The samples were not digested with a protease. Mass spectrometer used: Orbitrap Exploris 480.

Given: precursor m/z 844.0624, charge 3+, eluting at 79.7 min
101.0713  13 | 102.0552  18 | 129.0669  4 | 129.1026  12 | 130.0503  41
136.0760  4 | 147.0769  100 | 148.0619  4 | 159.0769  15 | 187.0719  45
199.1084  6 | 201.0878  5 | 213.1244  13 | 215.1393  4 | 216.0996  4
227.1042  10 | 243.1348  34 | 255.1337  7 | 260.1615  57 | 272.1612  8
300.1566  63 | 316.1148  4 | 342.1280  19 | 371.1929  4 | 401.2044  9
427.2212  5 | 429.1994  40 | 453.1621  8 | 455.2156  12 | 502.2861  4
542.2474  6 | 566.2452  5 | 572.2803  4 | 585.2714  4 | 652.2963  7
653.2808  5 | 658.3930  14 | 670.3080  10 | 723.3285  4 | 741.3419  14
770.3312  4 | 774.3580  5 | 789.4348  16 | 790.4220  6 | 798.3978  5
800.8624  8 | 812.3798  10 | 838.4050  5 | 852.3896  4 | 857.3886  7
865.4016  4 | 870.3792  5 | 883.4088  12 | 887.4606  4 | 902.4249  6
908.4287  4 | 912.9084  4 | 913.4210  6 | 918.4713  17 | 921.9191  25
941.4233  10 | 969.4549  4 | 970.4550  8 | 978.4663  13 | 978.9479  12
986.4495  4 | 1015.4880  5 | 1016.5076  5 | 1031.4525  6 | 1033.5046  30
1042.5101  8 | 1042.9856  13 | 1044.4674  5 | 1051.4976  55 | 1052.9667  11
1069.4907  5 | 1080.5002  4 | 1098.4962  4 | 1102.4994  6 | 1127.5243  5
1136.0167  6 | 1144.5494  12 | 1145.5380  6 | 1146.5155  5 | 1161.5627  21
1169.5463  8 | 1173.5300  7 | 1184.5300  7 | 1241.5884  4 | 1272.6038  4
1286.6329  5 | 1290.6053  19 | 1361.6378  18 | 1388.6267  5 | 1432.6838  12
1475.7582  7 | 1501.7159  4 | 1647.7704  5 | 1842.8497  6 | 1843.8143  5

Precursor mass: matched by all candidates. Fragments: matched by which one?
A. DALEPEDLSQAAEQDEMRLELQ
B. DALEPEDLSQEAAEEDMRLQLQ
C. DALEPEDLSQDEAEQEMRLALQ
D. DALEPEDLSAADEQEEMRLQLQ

A. Matches (b and y ions) = 22 for A, 14 for B, 13 for C and 11 for D.

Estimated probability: 99%
Ion assignments: 147.0769 y1 +Q, 260.1615 y2 +L, 502.2861 y4 +LE, 658.3930 y5 +R, 789.4348 y6 +M, 918.4713 y7 +E, 1033.5046 y8 +D, 1161.5627 y9 +Q, 1290.6053 y10 +E, 1361.6378 y11 +A, 1432.6838 y12 +A, 1647.7704 y14 +SQ, 1051.4976 y18++, 187.0719 b2 +DA, 300.1566 b3 +L, 429.1994 b4 +E, 770.3312 b7 +PED, 883.4088 b8 +L, 970.4550 b9 +S, 1098.4962 b10 +Q, 1169.5463 b11 +A, 1136.0167 b20++, 129.0669 y1-H2O, 130.0503 y1-NH3, 243.1348 y2-NH3, 371.1929 y3-H2O, 1015.4880 y8-H2O, 1144.5494 y9-NH3, 572.2803 y9-H2O++, 1272.6038 y10-H2O, 1042.9856 y18-NH3++, 865.4016 b8-H2O, 1080.5002 b10-H2O, 159.0769 a2, 272.1612 a3, 401.2044 a4, 199.1084 internal-EP-CO, 201.0878 internal-AE, 216.0996 internal-SQ, 227.1042 internal-EP, 455.2156 internal-PEDL, 542.2474 internal-PEDLS, 670.3080 internal-PEDLSQ, 101.0713 immonium Q, 102.0552 immonium E